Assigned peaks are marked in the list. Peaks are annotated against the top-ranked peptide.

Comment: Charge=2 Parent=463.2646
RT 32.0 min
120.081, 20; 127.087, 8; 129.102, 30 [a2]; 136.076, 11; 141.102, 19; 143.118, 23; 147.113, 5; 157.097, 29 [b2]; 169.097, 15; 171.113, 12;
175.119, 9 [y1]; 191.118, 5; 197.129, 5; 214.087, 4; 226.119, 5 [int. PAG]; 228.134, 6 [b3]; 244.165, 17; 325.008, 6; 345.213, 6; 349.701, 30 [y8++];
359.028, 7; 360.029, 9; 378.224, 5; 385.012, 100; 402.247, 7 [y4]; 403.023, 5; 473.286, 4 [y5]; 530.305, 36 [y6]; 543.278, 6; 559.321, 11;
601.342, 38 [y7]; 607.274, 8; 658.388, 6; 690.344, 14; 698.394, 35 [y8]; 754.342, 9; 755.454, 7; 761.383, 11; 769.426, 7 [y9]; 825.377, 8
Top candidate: GVAPAGAGLGR - 99%
Modified residues: none
Molecular formula: C39H68N14O12
Theoretical neutral mass: 924.5141 Da
Mass error: +0.6 ppm
Matched intensity: 39%
Cleavages seen: 7 of 10
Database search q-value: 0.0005
Residues the ladder does not order: G1-V2, G8-G10
Probably mixed in: VAFM(ox)DTPK, charge 2, m/z 462.73; its peaks: y1 147.113, b2 171.113, y2 244.165, y3 345.213, y5 607.274, y6 754.342, y7 825.377

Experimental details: Digestion: trypsin.